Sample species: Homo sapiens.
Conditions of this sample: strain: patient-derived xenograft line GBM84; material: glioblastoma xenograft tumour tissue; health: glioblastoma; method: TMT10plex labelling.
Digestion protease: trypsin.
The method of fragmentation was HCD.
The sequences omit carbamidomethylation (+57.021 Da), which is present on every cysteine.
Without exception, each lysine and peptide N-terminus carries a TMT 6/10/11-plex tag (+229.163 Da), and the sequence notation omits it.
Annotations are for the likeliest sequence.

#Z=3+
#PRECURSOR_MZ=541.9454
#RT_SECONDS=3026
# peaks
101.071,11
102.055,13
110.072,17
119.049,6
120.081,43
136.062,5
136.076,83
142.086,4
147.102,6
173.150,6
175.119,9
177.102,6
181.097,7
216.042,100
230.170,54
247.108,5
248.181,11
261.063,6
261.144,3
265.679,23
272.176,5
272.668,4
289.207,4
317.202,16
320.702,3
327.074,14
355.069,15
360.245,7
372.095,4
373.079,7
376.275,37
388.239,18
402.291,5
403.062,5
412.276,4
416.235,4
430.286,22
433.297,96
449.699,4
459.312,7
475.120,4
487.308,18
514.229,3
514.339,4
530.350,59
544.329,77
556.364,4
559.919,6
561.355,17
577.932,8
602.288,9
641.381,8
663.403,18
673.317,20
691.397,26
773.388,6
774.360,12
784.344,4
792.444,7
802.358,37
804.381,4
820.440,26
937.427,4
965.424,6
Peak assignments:
- 376.275: y1
- 433.297: y2
- 561.355: y3
- 804.381: y4
- 317.202: b1
- 388.239: b2
- 487.308: b3
- 544.329: b4
- 691.397: b5
- 820.440: b6
- 272.668: y3-NH3++
- 289.207: a1
- 360.245: a2
- 459.312: a3
- 663.403: a5
- 792.444: a6
- 355.069: int(EY(ph)-H2O)
- 372.095: int(Y(ph)Q)
- 373.079: int(EY(ph))
- 101.071: immonium Q
- 102.055: immonium E
- 120.081: immonium F
- 136.076: immonium Y
- 216.042: immonium Y(ph)
- 230.170: intact tag
First choice: SAVGFEY(ph)QGK
Estimated confidence: 0.99
Also possible: -
PTMs: phosphorylation on Y7
Explained intensity: 66%
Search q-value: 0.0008
Protein: Src substrate cortactin (CTTN, Q14247)
Taxon: Homo sapiens
Neutral mass: 1622.814 Da